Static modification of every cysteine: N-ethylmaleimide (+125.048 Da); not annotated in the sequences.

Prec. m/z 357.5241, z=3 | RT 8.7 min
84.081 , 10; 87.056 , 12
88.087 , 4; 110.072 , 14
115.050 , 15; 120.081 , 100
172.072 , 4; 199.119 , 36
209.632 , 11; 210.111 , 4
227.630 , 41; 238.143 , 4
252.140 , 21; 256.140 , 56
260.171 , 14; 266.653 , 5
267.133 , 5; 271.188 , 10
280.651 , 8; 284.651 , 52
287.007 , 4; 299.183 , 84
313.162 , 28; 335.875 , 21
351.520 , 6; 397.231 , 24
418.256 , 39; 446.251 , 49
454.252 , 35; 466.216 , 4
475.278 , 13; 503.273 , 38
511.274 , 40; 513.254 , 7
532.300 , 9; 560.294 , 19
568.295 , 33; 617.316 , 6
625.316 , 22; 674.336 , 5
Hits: unknown
Measured neutral mass: 1069.550 Da

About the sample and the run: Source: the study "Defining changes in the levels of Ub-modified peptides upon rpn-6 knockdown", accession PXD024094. The sample material stems from Caenorhabditis elegans. Study of how proteasome loss changes ubiquitinated peptides in young adult Caenorhabditis elegans. Day-5 adult worms were fed control vector RNAi or rpn-6 RNAi, and diGly-modified peptides were enriched and quantified label-free. Sample details: material: whole worms; genotype: wild type; time: day 5 of adulthood; extract: diGly (K-ε-GG) peptide enrichment; treatment: vector RNAi (control). Proteins were subjected to digestion with trypsin. Peptides were fragmented with HCD and the spectra were recorded on Q Exactive HF.